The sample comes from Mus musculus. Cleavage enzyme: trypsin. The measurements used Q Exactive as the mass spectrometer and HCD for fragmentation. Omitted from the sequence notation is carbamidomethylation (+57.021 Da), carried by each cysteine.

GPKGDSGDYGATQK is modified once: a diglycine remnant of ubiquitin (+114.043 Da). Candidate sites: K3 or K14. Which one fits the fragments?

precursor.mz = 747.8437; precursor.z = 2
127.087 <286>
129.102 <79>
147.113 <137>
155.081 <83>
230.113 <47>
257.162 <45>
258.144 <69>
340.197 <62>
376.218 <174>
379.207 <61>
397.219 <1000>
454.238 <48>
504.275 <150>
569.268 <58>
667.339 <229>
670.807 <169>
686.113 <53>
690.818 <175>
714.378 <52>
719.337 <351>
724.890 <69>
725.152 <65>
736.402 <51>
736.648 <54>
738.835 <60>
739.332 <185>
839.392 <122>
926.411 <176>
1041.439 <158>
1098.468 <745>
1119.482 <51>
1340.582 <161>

The position is K3, as in GPK[+114.0429]GDSGDYGATQK. A fit to b3 at 397.219, y6 at 667.339 and y11 at 1098.468 is obtained with K3 and not with K14.

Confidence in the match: confident, 99%
Ions assigned: [(147.113, "y1"), (376.218, "y3"), (504.275, "y5"), (667.339, "y6"), (839.392, "y8"), (926.411, "y9"), (1041.439, "y10"), (1098.468, "y11"), (1340.582, "y12"), (670.807, "y12++"), (719.337, "y13++"), (155.081, "b2"), (397.219, "b3"), (454.238, "b4"), (569.268, "b5"), (1119.482, "b11"), (129.102, "y1-H2O"), (257.162, "y2-H2O"), (258.144, "y2-NH3"), (379.207, "b3-H2O"), (127.087, "a2"), (738.835, "p-H2O++"), (739.332, "p-NH3++"), (230.113, "internal TQ"), (340.197, "internal PK[+114.0429]")]